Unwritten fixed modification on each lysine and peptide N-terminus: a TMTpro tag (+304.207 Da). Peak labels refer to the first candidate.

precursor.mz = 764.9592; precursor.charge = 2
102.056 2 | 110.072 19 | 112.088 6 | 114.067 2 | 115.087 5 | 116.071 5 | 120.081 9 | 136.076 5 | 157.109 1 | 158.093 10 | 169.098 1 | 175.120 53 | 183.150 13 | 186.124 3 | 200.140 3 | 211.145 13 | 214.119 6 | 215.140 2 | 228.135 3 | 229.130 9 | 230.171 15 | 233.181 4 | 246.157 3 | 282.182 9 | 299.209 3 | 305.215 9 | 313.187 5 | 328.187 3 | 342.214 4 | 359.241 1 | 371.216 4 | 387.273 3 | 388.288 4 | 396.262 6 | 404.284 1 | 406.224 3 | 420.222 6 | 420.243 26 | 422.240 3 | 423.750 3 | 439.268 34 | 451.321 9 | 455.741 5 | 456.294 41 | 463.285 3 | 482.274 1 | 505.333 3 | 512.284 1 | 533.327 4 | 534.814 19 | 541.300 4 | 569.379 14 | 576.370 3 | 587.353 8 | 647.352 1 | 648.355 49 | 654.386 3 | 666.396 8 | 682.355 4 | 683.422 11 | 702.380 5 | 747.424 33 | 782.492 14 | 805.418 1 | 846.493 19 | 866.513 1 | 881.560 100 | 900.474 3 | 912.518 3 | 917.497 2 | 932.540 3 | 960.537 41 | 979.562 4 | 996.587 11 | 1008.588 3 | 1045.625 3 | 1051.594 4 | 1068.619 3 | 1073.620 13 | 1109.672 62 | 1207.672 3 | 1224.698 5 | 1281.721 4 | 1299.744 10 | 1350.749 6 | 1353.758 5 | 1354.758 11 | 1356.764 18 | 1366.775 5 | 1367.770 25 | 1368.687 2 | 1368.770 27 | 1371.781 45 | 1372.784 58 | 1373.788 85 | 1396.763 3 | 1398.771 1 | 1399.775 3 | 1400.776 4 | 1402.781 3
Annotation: 175.120 y1; 246.157 y2; 359.241 y3; 456.294 y4; 569.379 y5; 683.422 y6; 342.214 y6 2+; 782.492 y7; 881.560 y8; 996.587 y9; 1109.672 y10; 420.243 b1; 533.327 b2; 648.355 b3; 747.424 b4; 846.493 b5; 960.537 b6; 1073.620 b7; 157.109 y1-H2O; 158.093 y1-NH3; 229.130 y2-NH3; 439.268 y4-NH3; 666.396 y6-NH3; 979.562 y9-NH3; 505.333 a2; 932.540 a6; 1045.625 a7; 183.150 internal IP-CO; 186.124 internal VN-CO; 200.140 internal NI-CO; 211.145 internal IP; 214.119 internal VN; 228.135 internal NI; 282.182 internal PLA; 313.187 internal VVN; 328.187 internal LDV; 112.088 Imm-R-NH3; 305.215 cleaved tag
Suggested sequence: DLDVVNIPLAR - 0.99
Molecular formula: C62[13C]7H118N16[15N]2O20
Share of listed intensity explained: 56%
Cleavages seen: 10 of 10
Protein match: Apolipoprotein B-100 (Apob, E9Q414)
Position in protein: 2689-2699
Organism: Mus musculus
Order not fixed by the main ion series: none
Further peaks fit a co-eluting peptide: GTITAASGFDPLRDAEVLR/3 at m/z 765.09, with 387.273 y3; 463.285 b2; 576.370 b3; 587.353 y5; 702.380 y6; 1068.619 y9

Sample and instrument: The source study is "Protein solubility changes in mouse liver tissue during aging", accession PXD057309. The analysed material came from Mus musculus. Recorded for this sample: run type: fraction series; material: liver; fraction: 40. The proteins were cleaved with trypsin. Fragment spectra were generated by HCD and measured on Orbitrap Exploris 480.